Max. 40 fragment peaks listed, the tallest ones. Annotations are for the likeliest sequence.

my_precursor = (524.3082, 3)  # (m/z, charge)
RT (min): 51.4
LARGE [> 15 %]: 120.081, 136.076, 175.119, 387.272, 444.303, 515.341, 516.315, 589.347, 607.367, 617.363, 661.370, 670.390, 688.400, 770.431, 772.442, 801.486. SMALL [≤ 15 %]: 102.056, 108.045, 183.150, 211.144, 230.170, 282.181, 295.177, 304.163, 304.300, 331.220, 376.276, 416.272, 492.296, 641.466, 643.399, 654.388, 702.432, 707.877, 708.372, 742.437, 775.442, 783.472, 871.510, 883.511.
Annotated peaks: 102.056 imm E | 136.076 imm Y | 175.119 y1 | 230.170 cleaved tag | 331.220 b1 | 387.272 y3 | 444.303 b2 | 516.315 y4 | 607.367 b3 | 617.363 y5 | 670.390 y6-H2O | 688.400 y6 | 742.437 a4 | 770.431 b4 | 783.472 y7-H2O | 801.486 y7 | 883.511 b5
Potential peptides:
1. [TMT6plex]-TIYYLATELVR (confidence 0.99)
Mods: a TMT 6/10/11-plex tag on the N-terminus
Intensity explained: 65%
Bonds covered: 9 of 10
Measured neutral mass: 1569.903 Da
Residues the ladder does not order: L9-V10

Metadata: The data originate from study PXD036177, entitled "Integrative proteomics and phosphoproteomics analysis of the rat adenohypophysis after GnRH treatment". Source species: Rattus norvegicus. Recorded for this sample: material: adenohypophysis; multiplexed conditions: negative control and GnRH (gonadorelin) treated. For digestion, trypsin was used. Setup: Q Exactive HF, HCD.